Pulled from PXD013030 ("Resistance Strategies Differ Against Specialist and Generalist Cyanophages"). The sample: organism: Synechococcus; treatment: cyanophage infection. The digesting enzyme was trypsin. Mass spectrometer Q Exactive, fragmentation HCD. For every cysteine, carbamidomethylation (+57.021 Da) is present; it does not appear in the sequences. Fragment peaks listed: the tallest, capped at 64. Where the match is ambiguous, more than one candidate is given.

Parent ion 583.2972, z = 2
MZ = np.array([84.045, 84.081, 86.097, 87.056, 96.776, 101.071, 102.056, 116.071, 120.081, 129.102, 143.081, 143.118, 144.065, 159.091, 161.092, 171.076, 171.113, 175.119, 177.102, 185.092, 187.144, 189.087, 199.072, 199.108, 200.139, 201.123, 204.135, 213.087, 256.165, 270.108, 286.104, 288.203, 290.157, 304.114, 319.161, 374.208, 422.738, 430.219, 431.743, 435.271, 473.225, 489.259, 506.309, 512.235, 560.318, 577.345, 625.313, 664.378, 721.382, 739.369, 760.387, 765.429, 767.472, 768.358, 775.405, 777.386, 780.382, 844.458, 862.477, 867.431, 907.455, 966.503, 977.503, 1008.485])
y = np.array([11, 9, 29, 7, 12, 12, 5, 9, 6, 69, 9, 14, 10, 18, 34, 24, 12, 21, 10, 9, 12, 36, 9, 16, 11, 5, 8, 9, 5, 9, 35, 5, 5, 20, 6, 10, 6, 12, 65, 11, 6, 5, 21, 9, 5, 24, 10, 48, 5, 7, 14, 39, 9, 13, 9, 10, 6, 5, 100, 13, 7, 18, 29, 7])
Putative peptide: TSDPTSAAFLR
Assignment confidence: very strong, 99%
Calculated mass: 1164.5775 Da
Mass error: +2.0 ppm
Matched intensity: 60%
Backbone bonds with an ion: 9 of 10
Cleavage: one end was not made by the enzyme
Stretches of unproven order: T1-S2
Fragment assignments: 175.119 y1 | 288.203 y2 | 435.271 y3 | 506.309 y4 | 577.345 y5 | 664.378 y6 | 765.429 y7 | 862.477 y8 | 431.743 y8^2 | 977.503 y9 | 489.259 y9^2 | 189.087 b2 | 304.114 b3 | 560.318 y5-NH3 | 374.208 y7-H2O^2 | 422.738 y8-H2O^2 | 171.076 b2-H2O | 286.104 b3-H2O | 161.092 a2 | 143.081 internal-AA | 171.113 internal-PT-CO | 185.092 internal-DP-CO | 199.108 internal-PT | 213.087 internal-DP | 86.097 immonium L/I | 120.081 immonium F